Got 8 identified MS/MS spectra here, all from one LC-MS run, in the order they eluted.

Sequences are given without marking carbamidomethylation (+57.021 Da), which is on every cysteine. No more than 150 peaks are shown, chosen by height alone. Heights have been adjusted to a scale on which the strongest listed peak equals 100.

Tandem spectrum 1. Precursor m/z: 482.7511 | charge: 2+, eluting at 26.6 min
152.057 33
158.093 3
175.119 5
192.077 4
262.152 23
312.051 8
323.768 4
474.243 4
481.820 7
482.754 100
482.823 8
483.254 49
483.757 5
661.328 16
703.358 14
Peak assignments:
* 482.754 = p++
* 483.254 = p++ isotope
* 262.152 = y2
* 661.328 = y6
* 703.358 = b6
* 175.119 = y1
* 483.757 = p++ 2nd isotope
* 474.243 = p-NH3++
* 158.093 = y1-NH3
Putative peptide: FRAQAESR (high, 90%)
Molecular formula: C40H65N15O13; Calculated monoisotopic mass: 963.4886 Da; Precursor mass error: -1.0 ppm; Neutral mass: 963.488 Da; Stretches of unproven order: F1-R2, A3-E6

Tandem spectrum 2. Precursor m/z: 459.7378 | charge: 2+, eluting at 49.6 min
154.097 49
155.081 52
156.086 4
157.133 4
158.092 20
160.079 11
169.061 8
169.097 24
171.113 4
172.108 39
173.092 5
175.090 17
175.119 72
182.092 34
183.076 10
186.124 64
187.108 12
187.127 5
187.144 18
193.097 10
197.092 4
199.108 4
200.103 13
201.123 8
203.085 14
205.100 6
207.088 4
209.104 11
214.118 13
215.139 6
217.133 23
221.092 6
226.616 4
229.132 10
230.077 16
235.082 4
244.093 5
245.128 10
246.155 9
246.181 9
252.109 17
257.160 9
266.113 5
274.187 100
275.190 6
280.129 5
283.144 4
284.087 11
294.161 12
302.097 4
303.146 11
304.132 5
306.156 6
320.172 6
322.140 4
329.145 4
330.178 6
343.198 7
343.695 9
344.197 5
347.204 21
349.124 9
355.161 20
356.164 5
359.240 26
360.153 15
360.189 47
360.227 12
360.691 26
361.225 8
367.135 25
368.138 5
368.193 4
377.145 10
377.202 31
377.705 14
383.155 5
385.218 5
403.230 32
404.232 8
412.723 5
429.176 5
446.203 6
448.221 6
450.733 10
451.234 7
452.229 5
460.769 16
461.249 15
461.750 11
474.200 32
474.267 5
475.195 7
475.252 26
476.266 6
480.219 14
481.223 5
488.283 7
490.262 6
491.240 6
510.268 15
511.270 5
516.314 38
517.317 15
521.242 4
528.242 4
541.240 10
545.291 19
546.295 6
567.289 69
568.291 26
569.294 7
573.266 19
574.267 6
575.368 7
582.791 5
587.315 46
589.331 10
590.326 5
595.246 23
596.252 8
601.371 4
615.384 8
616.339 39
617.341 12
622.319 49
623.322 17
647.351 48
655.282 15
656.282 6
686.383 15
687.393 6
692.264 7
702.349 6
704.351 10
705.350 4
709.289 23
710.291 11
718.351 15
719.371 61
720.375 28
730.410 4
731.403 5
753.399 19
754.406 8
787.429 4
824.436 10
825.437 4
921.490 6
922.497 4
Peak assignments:
* 175.119 = y1
* 359.240 = y3
* 158.092 = y1-NH3
* 686.383 = y6
* 450.733 = p-H2O++
* 229.132 = y2-NH3
* 589.331 = y5
* 246.155 = y2
* 343.695 = y6++
* 488.283 = y4
* 451.234 = p-H2O++ isotope
* 205.100 = a2
* 344.197 = y6++ isotope
* 385.218 = y7-H2O++
* 787.429 = y7
Putative peptide: MTPTELAR (high, 90%); alternatively QAPFDNVK (very low, 5%)
Molecular formula: C38H67N11O13S; Calculated monoisotopic mass: 917.4641 Da; Precursor mass error: -3.3 ppm; Neutral mass: 917.461 Da; Stretches of unproven order: none
Likely co-fragmented peptide: HNDLDNVGYTAR/3 at m/z 458.88, with b2 252.109, y3 347.204, b3 367.135, b4 480.219, y4 510.268, y5 567.289, b5 595.246, b6 709.289

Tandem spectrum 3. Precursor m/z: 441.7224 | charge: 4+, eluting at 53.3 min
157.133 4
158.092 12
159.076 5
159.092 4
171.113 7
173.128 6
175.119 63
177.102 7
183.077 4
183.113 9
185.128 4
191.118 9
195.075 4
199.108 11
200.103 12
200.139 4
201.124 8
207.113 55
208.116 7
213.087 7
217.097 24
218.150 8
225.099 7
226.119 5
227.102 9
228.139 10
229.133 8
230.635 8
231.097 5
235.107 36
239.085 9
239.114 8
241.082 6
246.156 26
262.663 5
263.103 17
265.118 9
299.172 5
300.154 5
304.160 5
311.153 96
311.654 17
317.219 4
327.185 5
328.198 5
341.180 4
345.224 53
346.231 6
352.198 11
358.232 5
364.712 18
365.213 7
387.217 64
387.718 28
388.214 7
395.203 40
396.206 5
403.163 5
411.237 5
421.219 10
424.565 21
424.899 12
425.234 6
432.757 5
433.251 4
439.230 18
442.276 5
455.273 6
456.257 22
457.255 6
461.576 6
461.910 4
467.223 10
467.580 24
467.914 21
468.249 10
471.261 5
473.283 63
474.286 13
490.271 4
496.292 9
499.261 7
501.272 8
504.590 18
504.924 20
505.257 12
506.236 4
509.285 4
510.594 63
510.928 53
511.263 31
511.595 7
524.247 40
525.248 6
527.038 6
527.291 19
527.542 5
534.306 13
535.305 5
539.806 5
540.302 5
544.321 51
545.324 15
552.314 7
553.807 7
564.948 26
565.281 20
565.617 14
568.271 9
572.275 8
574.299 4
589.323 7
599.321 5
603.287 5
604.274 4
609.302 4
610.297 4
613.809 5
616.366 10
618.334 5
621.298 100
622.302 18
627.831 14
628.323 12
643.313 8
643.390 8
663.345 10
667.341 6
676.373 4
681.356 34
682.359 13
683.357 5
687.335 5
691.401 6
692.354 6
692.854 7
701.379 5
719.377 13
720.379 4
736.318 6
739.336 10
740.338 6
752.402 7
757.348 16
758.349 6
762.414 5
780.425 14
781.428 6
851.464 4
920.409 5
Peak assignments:
* 387.217 = y6++
* 175.119 = y1
* 510.594 = y13+++
* 207.113 = a2
* 510.928 = y13+++ isotope
* 235.107 = b2
* 511.263 = y13+++ 2nd isotope
* 387.718 = y6++ isotope
* 564.948 = y14+++
* 467.580 = y12+++
* 217.097 = b2-H2O
* 467.914 = y12+++ isotope
* 424.565 = y11+++
* 565.281 = y14+++ isotope
* 627.831 = y11-NH3++
* 565.617 = y14+++ 2nd isotope
* 158.092 = y1-NH3
* 424.899 = y11+++ isotope
* 468.249 = y12+++ 2nd isotope
* 643.313 = y5-NH3
* 572.275 = y4-NH3
* 230.635 = y3++
* 501.272 = y8++
* 692.854 = y12-NH3++ isotope
* 208.116 = a2 isotope
* 511.595 = y13+++ 3rd isotope
* 425.234 = y11+++ 2nd isotope
* 692.354 = y12-NH3++
* 304.160 = y2
* 599.321 = y10-NH3++
* 300.154 = DLA internal
Putative peptide: AYEEGGRLDLAERER (very high, 99%)
Molecular formula: C73H118N24O27; Calculated monoisotopic mass: 1762.8598 Da; Precursor mass error: +0.4 ppm; Neutral mass: 1762.860 Da; Stretches of unproven order: G5-R7, L8-D9, L10-E12
Likely co-fragmented peptide: LTHSIEVAQVAR/3 at m/z 441.92, with y2 246.156, y3 345.224, b3 352.198, b4 439.230, y4 473.283, y5 544.321, b5 552.314, y6 643.390, b6 681.356, b7 780.425, b8 851.464

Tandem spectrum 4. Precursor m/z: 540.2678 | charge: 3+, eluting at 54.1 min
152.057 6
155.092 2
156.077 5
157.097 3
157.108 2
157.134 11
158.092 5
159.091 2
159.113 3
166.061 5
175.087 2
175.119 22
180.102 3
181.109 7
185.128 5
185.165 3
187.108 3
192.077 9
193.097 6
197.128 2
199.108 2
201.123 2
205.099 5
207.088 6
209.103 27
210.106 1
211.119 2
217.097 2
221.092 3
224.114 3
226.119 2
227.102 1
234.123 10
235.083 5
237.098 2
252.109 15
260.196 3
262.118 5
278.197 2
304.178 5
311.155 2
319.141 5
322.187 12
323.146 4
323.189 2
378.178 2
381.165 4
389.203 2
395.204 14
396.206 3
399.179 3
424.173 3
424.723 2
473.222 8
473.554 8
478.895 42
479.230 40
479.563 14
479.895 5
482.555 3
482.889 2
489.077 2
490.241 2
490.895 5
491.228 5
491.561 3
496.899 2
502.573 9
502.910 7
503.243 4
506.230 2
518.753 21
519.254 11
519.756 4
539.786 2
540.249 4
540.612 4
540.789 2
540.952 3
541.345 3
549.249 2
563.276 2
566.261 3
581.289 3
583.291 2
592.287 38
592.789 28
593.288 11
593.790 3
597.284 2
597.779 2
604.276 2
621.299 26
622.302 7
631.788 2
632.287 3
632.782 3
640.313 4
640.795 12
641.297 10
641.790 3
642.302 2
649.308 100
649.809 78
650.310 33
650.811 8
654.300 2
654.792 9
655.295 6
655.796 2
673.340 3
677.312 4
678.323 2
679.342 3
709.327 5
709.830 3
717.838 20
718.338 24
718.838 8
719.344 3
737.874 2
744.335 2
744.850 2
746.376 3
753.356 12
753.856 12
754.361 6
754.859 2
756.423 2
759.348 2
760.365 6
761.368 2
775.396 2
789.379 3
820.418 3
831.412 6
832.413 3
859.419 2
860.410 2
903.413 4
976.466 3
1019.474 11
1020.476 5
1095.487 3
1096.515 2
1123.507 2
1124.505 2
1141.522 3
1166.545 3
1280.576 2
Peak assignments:
* 649.308 = y11++
* 649.809 = y11++ isotope
* 478.895 = y12+++
* 479.230 = y12+++ isotope
* 592.287 = y10++
* 650.310 = y11++ 2nd isotope
* 592.789 = y10++ isotope
* 209.103 = AH internal
* 621.299 = y5
* 718.338 = y12++ isotope
* 175.119 = y1
* 518.753 = y9++
* 717.838 = y12++
* 252.109 = HN internal
* 395.204 = y3
* 479.563 = y12+++ 2nd isotope
* 753.856 = y13++ isotope
* 753.356 = y13++
* 322.187 = b3
* 640.795 = y11-NH3++
* 519.254 = y9++ isotope
* 157.134 = a2
* 593.288 = y10++ 2nd isotope
* 1019.474 = y9-NH3
* 641.297 = y11-NH3++ isotope
* 234.123 = NF-CO internal
* 502.573 = y13+++
* 718.838 = y12++ 2nd isotope
* 650.811 = y11++ 3rd isotope
* 622.302 = y5 isotope
* 181.109 = AH-CO internal
* 502.910 = y13+++ isotope
* 831.412 = y7-NH3
* 193.097 = GY-CO internal
* 754.361 = y13++ 2nd isotope
* 304.178 = b3-H2O
* 1020.476 = y9-NH3 isotope
* 158.092 = y1-NH3
* 185.128 = b2
* 262.118 = NF internal
* 205.099 = FG internal
* 709.327 = y12-NH3++
* 319.141 = NFG internal
* 479.895 = y12+++ 3rd isotope
* 323.146 = AHN internal
* 503.243 = y13+++ 2nd isotope
* 519.756 = y9++ 2nd isotope
* 640.313 = b6
* 399.179 = HNF internal
* 832.413 = y7-NH3 isotope
* 709.830 = y12-NH3++ isotope
* 719.344 = y12++ 3rd isotope
* 221.092 = GY internal
* 1166.545 = y10-NH3
* 396.206 = y3 isotope
* 593.790 = y10++ 3rd isotope
* 224.114 = HN-CO internal
* 604.276 = y5-NH3
* 744.850 = y13-NH3++
* 490.241 = y8++
* 323.189 = b3 isotope
* 1280.576 = y11-NH3
* 754.859 = y13++ 3rd isotope
* 389.203 = y6++
* 199.108 = PE-CO internal
* 311.155 = y5++
* 378.178 = y3-NH3
* 424.723 = y7++
* 157.108 = y1-H2O
* 210.106 = AH internal isotope
* 227.102 = PE internal
Putative peptide: IAHNFGMARPEGYR (very high, 99%)
Molecular formula: C71H107N23O19S; Calculated monoisotopic mass: 1617.7834 Da; Precursor mass error: -1.1 ppm; Neutral mass: 1617.782 Da; Stretches of unproven order: P10-E11, G12-Y13

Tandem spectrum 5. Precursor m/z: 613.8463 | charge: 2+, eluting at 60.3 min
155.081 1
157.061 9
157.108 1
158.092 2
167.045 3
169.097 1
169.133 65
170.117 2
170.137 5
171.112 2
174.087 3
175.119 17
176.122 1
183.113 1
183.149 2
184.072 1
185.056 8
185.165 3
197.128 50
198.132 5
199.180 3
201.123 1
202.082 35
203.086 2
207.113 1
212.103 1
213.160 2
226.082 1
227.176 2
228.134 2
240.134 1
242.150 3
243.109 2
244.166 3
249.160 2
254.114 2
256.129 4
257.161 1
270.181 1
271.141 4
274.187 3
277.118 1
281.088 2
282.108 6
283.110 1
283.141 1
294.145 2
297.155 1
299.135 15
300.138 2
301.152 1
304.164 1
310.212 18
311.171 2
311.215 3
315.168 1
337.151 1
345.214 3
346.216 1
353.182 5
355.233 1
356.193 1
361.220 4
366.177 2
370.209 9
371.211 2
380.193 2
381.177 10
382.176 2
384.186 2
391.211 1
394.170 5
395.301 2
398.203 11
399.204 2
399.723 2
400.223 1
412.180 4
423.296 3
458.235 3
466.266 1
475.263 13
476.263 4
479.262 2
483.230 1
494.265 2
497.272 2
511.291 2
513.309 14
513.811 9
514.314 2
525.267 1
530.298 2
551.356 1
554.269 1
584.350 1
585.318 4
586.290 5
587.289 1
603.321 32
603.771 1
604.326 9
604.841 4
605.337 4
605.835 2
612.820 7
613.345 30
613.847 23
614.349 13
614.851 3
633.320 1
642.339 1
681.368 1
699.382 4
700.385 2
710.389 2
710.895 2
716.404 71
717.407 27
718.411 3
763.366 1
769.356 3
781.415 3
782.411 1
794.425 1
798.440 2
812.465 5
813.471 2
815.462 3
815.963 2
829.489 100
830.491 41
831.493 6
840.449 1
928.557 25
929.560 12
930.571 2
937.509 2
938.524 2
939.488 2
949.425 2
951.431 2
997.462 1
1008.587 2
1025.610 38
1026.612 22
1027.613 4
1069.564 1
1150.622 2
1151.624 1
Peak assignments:
* 829.489 = y7
* 716.404 = y6
* 169.133 = PV-CO internal
* 197.128 = PV internal
* 830.491 = y7 isotope
* 1025.610 = y9
* 202.082 = b2
* 603.321 = y5
* 717.407 = y6 isotope
* 928.557 = y8
* 613.847 = p++
* 1026.612 = y9 isotope
* 310.212 = PVI internal
* 175.119 = y1
* 299.135 = b3
* 513.309 = y9++
* 614.349 = p++ isotope
* 475.263 = y4
* 929.560 = y8 isotope
* 398.203 = b4
* 381.177 = b4-NH3
* 513.811 = y9++ isotope
* 604.326 = y5 isotope
* 370.209 = a4
* 185.056 = b2-NH3
* 282.108 = b3-NH3
* 831.493 = y7 2nd isotope
* 586.290 = y5-NH3
* 812.465 = y7-NH3
* 198.132 = PV internal isotope
* 170.137 = PV-CO internal isotope
* 699.382 = y6-NH3
* 476.263 = y4 isotope
* 361.220 = y3
* 1027.613 = y9 2nd isotope
* 271.141 = a3
* 605.337 = p-NH3++
* 604.841 = p-H2O++
* 174.087 = a2
* 458.235 = y4-NH3
* 423.296 = PVIL internal
* 274.187 = y2
* 311.215 = PVI internal isotope
* 199.180 = IL-CO internal
* 718.411 = y6 2nd isotope
* 242.150 = LQ internal
* 185.165 = VI-CO internal
* 614.851 = p++ 2nd isotope
* 203.086 = b2 isotope
* 158.092 = y1-NH3
* 511.291 = b5
* 311.171 = NPV internal
* 813.471 = y7-NH3 isotope
* 494.265 = b5-NH3
* 399.204 = b4 isotope
* 300.138 = b3 isotope
* 243.109 = QN internal
* 605.835 = p-NH3++ isotope
* 700.385 = y6-NH3 isotope
* 213.160 = VI internal
* 1008.587 = y9-NH3
* 371.211 = a4 isotope
* 930.571 = y8 2nd isotope
* 227.176 = IL internal
* 382.176 = b4-NH3 isotope
* 380.193 = b4-H2O
* 514.314 = y9++ 2nd isotope
* 355.233 = ILQ internal
* 257.161 = y2-NH3
* 157.108 = y1-H2O
* 587.289 = y5-NH3 isotope
* 301.152 = NSV internal
* 184.072 = b2-H2O
* 176.122 = y1 isotope
* 283.141 = NSV-H2O internal
* 212.103 = NP internal
* 551.356 = PVILQ internal
* 283.110 = b3-NH3 isotope
* 356.193 = LQN internal
Putative peptide: SNPVILQNSVR (very high, 99%)
Molecular formula: C52H91N17O17; Calculated monoisotopic mass: 1225.6779 Da; Precursor mass error: +0.1 ppm; Neutral mass: 1225.678 Da; Stretches of unproven order: S1-N2

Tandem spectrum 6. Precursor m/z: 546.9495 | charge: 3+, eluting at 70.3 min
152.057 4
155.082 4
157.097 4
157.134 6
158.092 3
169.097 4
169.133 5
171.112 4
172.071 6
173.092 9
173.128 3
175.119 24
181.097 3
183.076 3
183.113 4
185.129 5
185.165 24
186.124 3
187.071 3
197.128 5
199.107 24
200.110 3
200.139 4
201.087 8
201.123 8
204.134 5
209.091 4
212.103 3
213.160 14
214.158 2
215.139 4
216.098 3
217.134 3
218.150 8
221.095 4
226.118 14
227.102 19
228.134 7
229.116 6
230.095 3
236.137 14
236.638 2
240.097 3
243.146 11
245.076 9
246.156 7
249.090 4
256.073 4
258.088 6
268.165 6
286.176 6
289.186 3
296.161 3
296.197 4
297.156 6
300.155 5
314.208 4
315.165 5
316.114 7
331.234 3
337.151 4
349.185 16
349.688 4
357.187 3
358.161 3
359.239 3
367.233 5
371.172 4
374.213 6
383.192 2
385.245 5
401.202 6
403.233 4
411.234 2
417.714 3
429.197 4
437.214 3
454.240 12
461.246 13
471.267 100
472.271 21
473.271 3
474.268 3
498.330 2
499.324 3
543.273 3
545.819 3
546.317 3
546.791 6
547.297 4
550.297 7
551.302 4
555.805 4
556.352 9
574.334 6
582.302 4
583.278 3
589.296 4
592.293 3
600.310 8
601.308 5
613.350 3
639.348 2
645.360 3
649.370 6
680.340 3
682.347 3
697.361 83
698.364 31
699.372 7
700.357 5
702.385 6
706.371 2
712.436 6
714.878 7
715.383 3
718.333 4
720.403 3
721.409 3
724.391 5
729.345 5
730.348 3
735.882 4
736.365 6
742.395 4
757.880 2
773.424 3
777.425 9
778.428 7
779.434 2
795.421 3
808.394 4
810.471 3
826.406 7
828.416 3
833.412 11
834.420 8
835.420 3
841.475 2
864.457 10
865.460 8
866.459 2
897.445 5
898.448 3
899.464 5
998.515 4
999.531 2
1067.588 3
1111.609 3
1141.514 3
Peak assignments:
* 471.267 = y4
* 697.361 = y6
* 698.364 = y6 isotope
* 185.165 = a2
* 199.107 = EP-CO internal
* 175.119 = y1
* 472.271 = y4 isotope
* 227.102 = EP internal
* 349.185 = y6++
* 226.118 = PQ internal
* 213.160 = b2
* 236.137 = y4++
* 454.240 = y4-NH3
* 245.076 = DE internal
* 173.092 = TA internal
* 201.087 = EA internal
* 600.310 = y5
* 316.114 = DEA internal
* 826.406 = y7
* 699.372 = y6 2nd isotope
* 246.156 = y2
* 297.156 = PQA internal
* 374.213 = y3
* 157.134 = AL-CO internal
* 401.202 = TALD internal
* 286.176 = LTA internal
* 268.165 = LTA-H2O internal
* 300.155 = ALD internal
* 385.245 = b4
* 197.128 = LT-H2O internal
* 601.308 = y5 isotope
* 367.233 = b4-H2O
* 897.445 = y8
* 185.129 = AL internal
* 724.391 = b7-H2O
* 155.082 = TA-H2O internal
* 808.394 = y7-H2O
* 314.208 = b3
* 742.395 = b7
* 429.197 = ALDE internal
* 349.688 = y6++ isotope
* 296.197 = b3-H2O
* 209.091 = EP-H2O internal
* 582.302 = y5-H2O
* 215.139 = LT internal
* 795.421 = b8-H2O
* 680.340 = y6-NH3
* 1141.514 = y10
* 473.271 = y4 2nd isotope
* 358.161 = LDE internal
* 583.278 = y5-NH3
* 158.092 = y1-NH3
* 613.350 = b6
* 183.076 = EA-H2O internal
* 200.110 = EP-CO internal isotope
* 898.448 = y8 isotope
* 357.187 = y3-NH3
* 236.638 = y4++ isotope
* 498.330 = b5
Putative peptide: VLTALDEAEPEPQAR (very high, 99%)
Molecular formula: C70H115N19O26; Calculated monoisotopic mass: 1637.8261 Da; Precursor mass error: +0.4 ppm; Neutral mass: 1637.827 Da; Stretches of unproven order: V1-L2
Likely co-fragmented peptide: GGLSGAVFNAAK/2 at m/z 546.30, with y2 218.150, b3 228.134, y3 289.186, b4 315.165, y4 403.233, y5 550.297, y6 649.370, y7 720.403, y8 777.425, y9 864.457

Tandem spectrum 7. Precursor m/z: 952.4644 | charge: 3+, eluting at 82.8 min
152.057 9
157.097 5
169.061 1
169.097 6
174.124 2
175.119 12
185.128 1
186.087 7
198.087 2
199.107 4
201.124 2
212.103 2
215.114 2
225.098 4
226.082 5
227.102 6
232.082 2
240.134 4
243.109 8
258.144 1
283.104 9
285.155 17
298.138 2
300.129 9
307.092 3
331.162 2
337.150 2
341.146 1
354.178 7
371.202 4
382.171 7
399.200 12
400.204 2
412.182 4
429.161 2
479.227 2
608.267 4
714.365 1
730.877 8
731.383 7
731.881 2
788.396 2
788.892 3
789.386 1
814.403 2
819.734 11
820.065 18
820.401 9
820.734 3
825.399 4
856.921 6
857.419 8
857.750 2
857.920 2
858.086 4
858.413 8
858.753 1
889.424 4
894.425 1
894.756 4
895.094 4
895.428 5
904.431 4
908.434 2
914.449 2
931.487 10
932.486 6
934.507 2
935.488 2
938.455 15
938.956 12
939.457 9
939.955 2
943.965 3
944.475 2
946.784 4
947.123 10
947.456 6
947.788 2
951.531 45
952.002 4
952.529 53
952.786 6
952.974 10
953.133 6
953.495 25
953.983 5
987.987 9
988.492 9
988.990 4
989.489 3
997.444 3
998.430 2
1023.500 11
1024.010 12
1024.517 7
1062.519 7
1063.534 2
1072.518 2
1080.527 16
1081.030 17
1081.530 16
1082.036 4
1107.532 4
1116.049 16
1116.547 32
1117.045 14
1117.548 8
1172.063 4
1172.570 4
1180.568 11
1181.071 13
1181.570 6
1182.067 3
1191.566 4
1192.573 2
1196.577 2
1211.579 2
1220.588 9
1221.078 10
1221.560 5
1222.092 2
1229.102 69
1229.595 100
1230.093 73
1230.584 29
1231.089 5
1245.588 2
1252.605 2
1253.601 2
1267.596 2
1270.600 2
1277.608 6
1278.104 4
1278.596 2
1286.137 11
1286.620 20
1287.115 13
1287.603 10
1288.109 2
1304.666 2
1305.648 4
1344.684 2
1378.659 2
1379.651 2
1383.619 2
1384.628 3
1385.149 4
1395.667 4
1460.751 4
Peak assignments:
* 1229.595 = y21++ isotope
* 1230.093 = y21++ 2nd isotope
* 1229.102 = y21++
* 1116.547 = y19++ isotope
* 1230.584 = y21++ 3rd isotope
* 1286.620 = y11-H2O
* 1081.030 = y18++ isotope
* 285.155 = b3
* 1080.527 = y18++
* 1081.530 = y18++ 2nd isotope
* 1116.049 = y19++
* 938.455 = y15++
* 1117.045 = y19++ 2nd isotope
* 1181.071 = y20++ isotope
* 938.956 = y15++ isotope
* 175.119 = y1
* 399.200 = b4
* 1024.010 = y17++ isotope
* 1023.500 = y17++
* 1180.568 = y20++
* 947.123 = p-NH3+++ isotope
* 931.487 = y8
* 988.492 = y16++ isotope
* 300.129 = GQN internal
* 987.987 = y16++
* 939.457 = y15++ 2nd isotope
* 1220.588 = y21-NH3++
* 857.419 = y14++ isotope
* 730.877 = y12++
* 858.413 = y22+++ 2nd isotope
* 1117.548 = y19++ 3rd isotope
* 243.109 = QN internal
* 186.087 = GQ internal
* 731.383 = y12++ isotope
* 1062.519 = y9
* 1024.517 = y17++ 2nd isotope
* 382.171 = b4-NH3
* 856.921 = y14++
* 947.456 = p-NH3+++ 2nd isotope
* 1181.570 = y20++ 2nd isotope
* 1277.608 = y22-NH3++
* 227.102 = PE internal
* 932.486 = y8 isotope
* 157.097 = b2
* 1172.570 = y20-NH3++ isotope
* 371.202 = a4
* 1172.063 = y20-NH3++
* 858.086 = y22+++ isotope
* 988.990 = y16++ 2nd isotope
* 1082.036 = y18++ 3rd isotope
* 608.267 = b6-NH3
* 1107.532 = y19-NH3++
* 199.107 = PT internal
* 1460.751 = y12
* 1191.566 = y10
* 1278.104 = y22-NH3++ isotope
* 412.182 = NPEA internal
* 946.784 = p-NH3+++
* 989.489 = y16++ 3rd isotope
* 788.892 = y13++ isotope
* 1182.067 = y20++ 3rd isotope
* 212.103 = NP internal
* 788.396 = y13++
* 947.788 = p-NH3+++ 3rd isotope
* 1278.596 = y22-NH3++ 2nd isotope
* 1304.666 = y11
* 1378.659 = y24++
* 731.881 = y12++ 2nd isotope
* 298.138 = PEA internal
* 201.124 = SL internal
* 857.920 = y14++ 2nd isotope
* 479.227 = b5-NH3
* 1267.596 = b23-H2O++
* 1192.573 = y10 isotope
* 914.449 = y8-NH3
* 939.955 = y15++ 3rd isotope
* 857.750 = y22+++
* 215.114 = QN-CO internal
* 400.204 = b4 isotope
* 341.146 = NPE internal
* 858.753 = y22+++ 3rd isotope
Putative peptide: VGQNPEANAVYHDRIEMPTSLTQER (very high, 99%)
Molecular formula: C120H191N37O42S; Calculated monoisotopic mass: 2854.3668 Da; Precursor mass error: +1.6 ppm; Neutral mass: 2854.371 Da; Stretches of unproven order: P18-E24

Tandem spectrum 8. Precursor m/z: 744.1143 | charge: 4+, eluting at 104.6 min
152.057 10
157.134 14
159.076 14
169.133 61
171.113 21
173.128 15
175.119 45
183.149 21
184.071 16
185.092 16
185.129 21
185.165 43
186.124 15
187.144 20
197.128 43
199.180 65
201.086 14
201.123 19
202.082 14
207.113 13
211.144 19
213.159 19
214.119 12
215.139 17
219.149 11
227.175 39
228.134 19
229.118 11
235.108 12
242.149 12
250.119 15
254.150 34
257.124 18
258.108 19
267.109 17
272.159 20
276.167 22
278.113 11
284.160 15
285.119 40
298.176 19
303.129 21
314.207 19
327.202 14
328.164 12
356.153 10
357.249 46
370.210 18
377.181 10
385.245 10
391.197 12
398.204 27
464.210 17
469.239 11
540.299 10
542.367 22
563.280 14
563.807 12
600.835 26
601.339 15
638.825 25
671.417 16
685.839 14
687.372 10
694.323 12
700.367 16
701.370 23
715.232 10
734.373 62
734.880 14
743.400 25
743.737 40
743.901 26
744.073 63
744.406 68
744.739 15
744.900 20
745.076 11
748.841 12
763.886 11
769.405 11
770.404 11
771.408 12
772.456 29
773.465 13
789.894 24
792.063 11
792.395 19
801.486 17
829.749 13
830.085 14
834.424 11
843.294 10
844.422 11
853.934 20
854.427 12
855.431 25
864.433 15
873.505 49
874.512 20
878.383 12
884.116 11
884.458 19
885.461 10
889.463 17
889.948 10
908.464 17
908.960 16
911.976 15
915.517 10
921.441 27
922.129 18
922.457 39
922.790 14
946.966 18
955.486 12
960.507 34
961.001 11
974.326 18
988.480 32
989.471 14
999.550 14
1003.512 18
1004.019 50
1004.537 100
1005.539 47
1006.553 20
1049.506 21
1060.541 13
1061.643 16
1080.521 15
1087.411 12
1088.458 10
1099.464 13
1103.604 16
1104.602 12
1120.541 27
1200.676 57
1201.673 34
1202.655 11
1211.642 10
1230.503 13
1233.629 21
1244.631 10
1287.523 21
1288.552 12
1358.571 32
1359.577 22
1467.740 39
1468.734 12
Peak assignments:
* 1004.537 = y9
* 1200.676 = y11
* 873.505 = y8
* 1005.539 = y9 isotope
* 357.249 = y3
* 285.119 = b4-H2O
* 1201.673 = y11 isotope
* 254.150 = GTI-H2O internal
* 772.456 = y7
* 398.204 = b5-H2O
* 600.835 = y11++
* 542.367 = y5
* 303.129 = b4
* 874.512 = y8 isotope
* 272.159 = GTI internal
* 1103.604 = y10
* 184.071 = b3-H2O
* 671.417 = y6
* 601.339 = y11++ isotope
* 202.082 = b3
* 327.202 = y6-H2O++
* 773.465 = y7 isotope
* 748.841 = b15-H2O++
* 878.383 = b17-H2O++
* 1104.602 = y10 isotope
* 469.239 = b6-H2O
* 385.245 = IASL internal
* 687.372 = b8
Putative peptide: GSGTIASLLMSDHEDMQPVMTTEGKPLK (high, 90%)
Molecular formula: C125H209N33O44S3; Calculated monoisotopic mass: 2972.4293 Da; Precursor mass error: -0.4 ppm; Neutral mass: 2972.428 Da; Stretches of unproven order: G1-G3, I5-L8, L9-Q17, G24-K25, P26-K28
Likely co-fragmented peptide: LISPLIEPHLAQGGLMVSSDR/3 at m/z 745.07, with y1 175.119, b2 227.175, b3 314.207, y4 464.210, y5 563.280, y6 694.323, y9 921.441, y10 1049.506, y11 1120.541, y12 1233.629, y14 1467.740

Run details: Species listed for the study: Alteromonas macleodii and Ruegeria pomeroyi DSS-3. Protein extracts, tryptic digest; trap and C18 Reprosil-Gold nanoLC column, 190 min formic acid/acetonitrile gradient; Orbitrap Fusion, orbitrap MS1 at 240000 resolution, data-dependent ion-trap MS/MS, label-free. Enzyme: trypsin. What were the spectra measured on? Orbitrap Fusion.